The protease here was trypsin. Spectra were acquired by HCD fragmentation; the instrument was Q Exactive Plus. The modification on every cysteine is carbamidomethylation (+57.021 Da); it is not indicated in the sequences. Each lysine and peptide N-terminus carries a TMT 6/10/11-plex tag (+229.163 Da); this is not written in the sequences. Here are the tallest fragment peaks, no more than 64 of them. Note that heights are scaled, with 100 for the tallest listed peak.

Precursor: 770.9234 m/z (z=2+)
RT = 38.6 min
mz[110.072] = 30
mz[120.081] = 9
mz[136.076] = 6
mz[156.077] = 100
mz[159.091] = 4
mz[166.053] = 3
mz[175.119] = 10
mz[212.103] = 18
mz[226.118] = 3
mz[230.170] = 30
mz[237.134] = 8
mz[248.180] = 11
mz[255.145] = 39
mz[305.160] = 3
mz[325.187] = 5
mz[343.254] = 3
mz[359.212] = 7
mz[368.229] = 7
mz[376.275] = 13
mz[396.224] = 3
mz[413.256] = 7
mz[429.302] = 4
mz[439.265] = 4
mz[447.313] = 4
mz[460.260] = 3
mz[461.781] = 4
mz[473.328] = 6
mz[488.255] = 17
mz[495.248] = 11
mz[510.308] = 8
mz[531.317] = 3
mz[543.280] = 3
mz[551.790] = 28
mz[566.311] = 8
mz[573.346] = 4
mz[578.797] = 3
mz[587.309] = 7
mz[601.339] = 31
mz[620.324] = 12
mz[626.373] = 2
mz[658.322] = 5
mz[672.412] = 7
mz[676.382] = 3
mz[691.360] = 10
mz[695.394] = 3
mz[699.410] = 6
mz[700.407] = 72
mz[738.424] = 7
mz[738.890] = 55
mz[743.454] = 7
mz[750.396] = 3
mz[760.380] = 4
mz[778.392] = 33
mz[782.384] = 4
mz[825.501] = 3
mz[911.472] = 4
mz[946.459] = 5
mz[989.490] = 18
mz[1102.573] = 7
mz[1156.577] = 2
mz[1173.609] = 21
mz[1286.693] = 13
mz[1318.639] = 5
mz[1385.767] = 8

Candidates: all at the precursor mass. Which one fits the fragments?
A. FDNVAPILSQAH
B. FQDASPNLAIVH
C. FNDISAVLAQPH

B
Per candidate, the matched b and y ions number 2 for A, 12 for B and 2 for C.

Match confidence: 99%
Assignments: 110.07: H immonium | 120.08: F immonium | 156.08: y(1)+ | 212.10: internal-PN | 230.17: tag ion | 237.13: y(2)-H2O+ | 255.15: y(2)+ | 325.19: y(6)-NH3++ | 368.23: y(3)+ | 396.22: internal-PNLA | 439.27: y(4)+ | 620.32: b(3)+ | 691.36: b(4)+ | 750.40: a(5)+ | 760.38: b(5)-H2O+ | 778.39: b(5)+ | 989.49: b(7)+ | 1102.57: b(8)+ | 1156.58: b(9)-NH3+ | 1173.61: b(9)+ | 1286.69: b(10)+ | 1385.77: b(11)+